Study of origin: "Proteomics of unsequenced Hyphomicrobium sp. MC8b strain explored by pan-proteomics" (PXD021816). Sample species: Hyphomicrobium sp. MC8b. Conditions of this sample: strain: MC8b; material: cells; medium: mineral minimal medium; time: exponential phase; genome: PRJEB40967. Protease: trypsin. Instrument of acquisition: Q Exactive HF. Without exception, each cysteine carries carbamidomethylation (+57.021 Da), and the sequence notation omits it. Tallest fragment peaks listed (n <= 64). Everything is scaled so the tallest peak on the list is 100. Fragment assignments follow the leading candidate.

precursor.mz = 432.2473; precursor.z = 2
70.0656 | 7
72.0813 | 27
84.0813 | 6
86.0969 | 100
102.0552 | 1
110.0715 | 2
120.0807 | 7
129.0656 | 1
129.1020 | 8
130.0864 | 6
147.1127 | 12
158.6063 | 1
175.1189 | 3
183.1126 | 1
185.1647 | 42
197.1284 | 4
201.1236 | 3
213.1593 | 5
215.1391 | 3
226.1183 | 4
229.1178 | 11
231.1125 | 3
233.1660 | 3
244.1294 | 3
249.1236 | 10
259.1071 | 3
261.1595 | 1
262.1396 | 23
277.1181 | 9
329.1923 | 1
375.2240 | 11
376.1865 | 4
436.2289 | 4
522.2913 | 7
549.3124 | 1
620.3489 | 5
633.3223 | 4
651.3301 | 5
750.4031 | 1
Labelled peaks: immonium V (72.0813), immonium K-NH3 (84.0813), immonium L/I (86.0969), immonium E (102.0552), immonium F (120.0807), y1-H2O (129.1020), y1-NH3 (130.0864), y1 (147.1127), a2 (185.1647), internal VE-CO (201.1236), b2 (213.1593), internal VE (229.1178), internal FL-CO (233.1660), y2-H2O (244.1294), internal EF-CO (249.1236), internal EF-H2O (259.1071), internal FL (261.1595), y2 (262.1396), internal EF (277.1181), y3 (375.2240), internal VEF (376.1865), y4 (522.2913), y5-H2O (633.3223), y5 (651.3301), y6 (750.4031)
Top candidate: LVEFLDK
Confidence: 99%
Alternatives: none in contention
Formula: C41H66N8O12